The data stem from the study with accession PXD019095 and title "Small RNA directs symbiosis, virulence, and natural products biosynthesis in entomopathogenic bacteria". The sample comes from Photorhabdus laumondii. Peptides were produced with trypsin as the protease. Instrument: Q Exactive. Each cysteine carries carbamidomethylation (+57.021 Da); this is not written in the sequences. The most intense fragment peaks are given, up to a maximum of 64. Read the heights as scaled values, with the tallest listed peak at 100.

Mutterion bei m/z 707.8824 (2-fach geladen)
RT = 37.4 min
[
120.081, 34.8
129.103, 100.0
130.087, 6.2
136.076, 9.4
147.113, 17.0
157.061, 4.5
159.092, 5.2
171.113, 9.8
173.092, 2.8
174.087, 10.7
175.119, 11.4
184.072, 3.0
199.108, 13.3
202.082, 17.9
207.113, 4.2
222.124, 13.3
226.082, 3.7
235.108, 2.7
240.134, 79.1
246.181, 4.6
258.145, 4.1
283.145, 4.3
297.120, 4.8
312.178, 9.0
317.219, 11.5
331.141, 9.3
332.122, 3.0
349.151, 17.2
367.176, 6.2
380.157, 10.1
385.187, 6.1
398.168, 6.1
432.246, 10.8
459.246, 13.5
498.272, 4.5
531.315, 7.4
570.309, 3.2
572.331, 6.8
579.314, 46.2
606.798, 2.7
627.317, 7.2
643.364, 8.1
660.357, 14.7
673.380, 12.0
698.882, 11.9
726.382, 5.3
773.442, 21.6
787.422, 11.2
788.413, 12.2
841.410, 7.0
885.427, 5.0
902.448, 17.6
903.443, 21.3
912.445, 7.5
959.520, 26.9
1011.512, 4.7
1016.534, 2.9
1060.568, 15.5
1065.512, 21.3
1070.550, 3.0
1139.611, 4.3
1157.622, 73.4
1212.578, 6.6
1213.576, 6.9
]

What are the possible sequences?
EKPTWLEVDAVK (confident, 99%)

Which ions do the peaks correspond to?
  147.113 y1
  246.181 y2
  317.219 y3
  432.246 y4
  531.315 y5
  660.357 y6
  773.442 y7
  959.520 y8
  1060.568 y9
  1157.622 y10
  579.314 y10 2+
  643.364 y11 2+
  258.145 b2
  129.103 y1-H2O
  130.087 y1-NH3
  1139.611 y10-H2O
  570.309 y10-H2O 2+
  240.134 b2-H2O
  698.882 precursor-H2O 2+
  171.113 internal AV
  199.108 internal PT
  367.176 internal PTW-H2O
  385.187 internal PTW
  498.272 internal PTWL
  627.317 internal PTWLE
  726.382 internal PTWLEV
  159.092 W immonium
Probably co-isolated: NSFYDNTIFHR (2+, m/z 707.33): y1 175.119, b2 202.082, y2 312.178, b3 349.151, y3 459.246, y4 572.331, y5 673.380, y6 787.422, y7 902.448, y8 1065.512, y9 1212.578